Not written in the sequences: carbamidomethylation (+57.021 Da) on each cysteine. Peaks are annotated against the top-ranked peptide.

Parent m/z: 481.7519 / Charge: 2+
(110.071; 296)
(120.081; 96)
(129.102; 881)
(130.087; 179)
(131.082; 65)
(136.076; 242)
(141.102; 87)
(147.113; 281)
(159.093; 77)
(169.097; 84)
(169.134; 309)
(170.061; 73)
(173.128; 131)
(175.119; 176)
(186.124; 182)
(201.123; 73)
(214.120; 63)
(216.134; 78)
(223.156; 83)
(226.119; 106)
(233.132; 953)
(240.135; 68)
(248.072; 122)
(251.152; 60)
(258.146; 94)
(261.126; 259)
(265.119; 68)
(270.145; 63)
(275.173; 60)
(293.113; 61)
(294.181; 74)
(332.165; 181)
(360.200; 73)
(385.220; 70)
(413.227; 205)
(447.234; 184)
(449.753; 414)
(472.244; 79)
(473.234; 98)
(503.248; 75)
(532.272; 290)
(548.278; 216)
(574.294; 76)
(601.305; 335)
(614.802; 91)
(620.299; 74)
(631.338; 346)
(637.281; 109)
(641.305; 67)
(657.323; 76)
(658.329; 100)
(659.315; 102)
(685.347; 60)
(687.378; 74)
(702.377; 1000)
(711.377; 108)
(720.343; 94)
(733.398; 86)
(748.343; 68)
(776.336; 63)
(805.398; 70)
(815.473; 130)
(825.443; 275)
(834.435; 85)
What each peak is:
  129.102 y1-H2O
  130.087 y1-NH3
  147.113 y1
  233.132 a2
  258.146 y2-NH3
  261.126 b2
  275.173 y2
  332.165 b3
  385.220 y3-H2O
  413.227 b4-H2O
  449.753 p-CH4SO^2
  473.234 p-NH3^2
  532.272 y4
  631.338 y5
  685.347 y6-NH3
  702.377 y6
  815.473 y7
Likeliest peptide: M[Oxidation]IAVEQQK, probability 99%
Modified residues: oxidation on M1 | Molecular formula: C40H71N11O14S | Monoisotopic mass: 961.4903 Da | Error: -1.1 ppm
Another precursor seems to contribute: SKYEEMQTSANR, charge 3, m/z 481.89; its peaks: y1 175.119, b2 216.134, y3 360.200, y4 447.234, y5 548.278, b5 637.281

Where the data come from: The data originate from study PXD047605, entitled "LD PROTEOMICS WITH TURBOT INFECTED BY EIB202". The sample under study is from Scophthalmus maximus. Conditions of this sample: material: liver lipid droplets; time: 48 hours post-injection; treatment: PBS injection (control). Protease used: trypsin. Tandem mass spectra were obtained on Q Exactive HF by means of HCD fragmentation.